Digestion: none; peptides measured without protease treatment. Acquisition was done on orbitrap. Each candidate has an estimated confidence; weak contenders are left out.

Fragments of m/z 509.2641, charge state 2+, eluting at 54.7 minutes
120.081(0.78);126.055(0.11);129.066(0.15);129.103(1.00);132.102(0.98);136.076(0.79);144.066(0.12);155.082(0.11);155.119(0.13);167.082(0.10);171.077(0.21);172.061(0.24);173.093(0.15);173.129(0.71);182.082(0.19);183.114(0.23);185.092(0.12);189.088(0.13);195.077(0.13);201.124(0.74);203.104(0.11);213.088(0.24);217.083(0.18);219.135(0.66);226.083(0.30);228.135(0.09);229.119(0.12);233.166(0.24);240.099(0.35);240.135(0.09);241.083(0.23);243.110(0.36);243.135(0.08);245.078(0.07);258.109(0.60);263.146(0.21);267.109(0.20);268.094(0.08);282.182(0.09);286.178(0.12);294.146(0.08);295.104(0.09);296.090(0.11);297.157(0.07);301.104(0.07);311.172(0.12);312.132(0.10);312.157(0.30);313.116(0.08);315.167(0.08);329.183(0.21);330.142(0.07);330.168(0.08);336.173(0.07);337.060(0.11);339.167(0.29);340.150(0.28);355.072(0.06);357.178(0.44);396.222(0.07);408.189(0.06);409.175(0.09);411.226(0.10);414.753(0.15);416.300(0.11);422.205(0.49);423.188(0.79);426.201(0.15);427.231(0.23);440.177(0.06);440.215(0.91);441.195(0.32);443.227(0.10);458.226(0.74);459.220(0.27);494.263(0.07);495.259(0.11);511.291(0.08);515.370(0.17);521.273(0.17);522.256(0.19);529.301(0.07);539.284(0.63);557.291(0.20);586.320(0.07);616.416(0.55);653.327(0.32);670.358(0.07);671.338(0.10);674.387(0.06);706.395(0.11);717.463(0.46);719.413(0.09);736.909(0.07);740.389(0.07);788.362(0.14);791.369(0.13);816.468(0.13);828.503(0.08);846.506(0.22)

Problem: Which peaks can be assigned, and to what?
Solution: 132.102 is y1 | 219.135 is y2 | 258.109 is b2 | 357.178 is b3 | 458.226 is b4 | 557.291 is b5 | 671.338 is b6 | 201.124 is y2-H2O | 330.168 is y3-NH3 | 443.227 is y4-H2O | 240.099 is b2-H2O | 241.083 is b2-NH3 | 339.167 is b3-H2O | 340.150 is b3-NH3 | 440.215 is b4-H2O | 441.195 is b4-NH3 | 539.284 is b5-H2O | 653.327 is b6-H2O | 329.183 is a3 | 529.301 is a5 | 297.157 is internal TVN-H2O | 312.132 is internal NQS-H2O | 315.167 is internal TVN | 330.142 is internal NQS

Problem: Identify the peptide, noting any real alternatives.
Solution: {"QEVTVNQSL": "99%"}

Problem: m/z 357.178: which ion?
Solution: Peak m/z 357.178 -> b3: the first 3 residues (QEV), charge 1+.